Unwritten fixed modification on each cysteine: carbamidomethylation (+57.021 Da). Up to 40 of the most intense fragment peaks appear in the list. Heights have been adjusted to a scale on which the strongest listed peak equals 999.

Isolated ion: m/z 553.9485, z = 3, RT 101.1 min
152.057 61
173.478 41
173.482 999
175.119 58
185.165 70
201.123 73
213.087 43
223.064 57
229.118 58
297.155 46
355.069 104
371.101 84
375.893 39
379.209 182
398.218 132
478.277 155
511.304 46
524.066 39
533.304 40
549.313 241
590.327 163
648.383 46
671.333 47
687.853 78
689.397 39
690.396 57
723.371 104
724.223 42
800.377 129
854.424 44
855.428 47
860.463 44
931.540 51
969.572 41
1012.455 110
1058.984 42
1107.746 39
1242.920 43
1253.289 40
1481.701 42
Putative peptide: LFHICEPDVAVFGR
Probability correct: 0.99
Could also be: -
Modifications: only the fixed ones
Chemical formula: C76H114N20O20S
Explained intensity: 31%
Bonds covered: 9 of 13
Protein: Pantoate--beta-alanine ligase (CHLRE_02g090150v5, A0A2K3E170)
Location: 159-172
Species: Chlamydomonas reinhardtii
Residues the ladder does not order: L1-H3, P7-D8, F12-G13
Fragment annotation:
* 549.313 = y5
* 379.209 = y3
* 478.277 = y4
* 398.218 = b3
* 800.377 = b6
* 1012.455 = b8
* 175.119 = y1
* 671.333 = b5
* 511.304 = b4
* 648.383 = y6
* 860.463 = y8
Likely interfering peptide: DLSELPAGAIVGSASLR, charge 3, m/z 552.64; its peaks: b2 229.118, y5 533.304, y6 590.327, y7 689.397, b9 854.424

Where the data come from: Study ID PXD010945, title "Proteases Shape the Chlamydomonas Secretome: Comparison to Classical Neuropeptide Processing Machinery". This sample is of Chlamydomonas reinhardtii origin. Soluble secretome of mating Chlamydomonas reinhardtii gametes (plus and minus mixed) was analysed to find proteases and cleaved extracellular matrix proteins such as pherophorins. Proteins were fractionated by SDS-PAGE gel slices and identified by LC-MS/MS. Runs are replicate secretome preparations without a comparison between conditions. Recorded for this sample: material: soluble secretome of mating gametes; extract: SDS-PAGE gel slice, tryptic digest. Proteolysis: trypsin. Instrument: Orbitrap Fusion, HCD.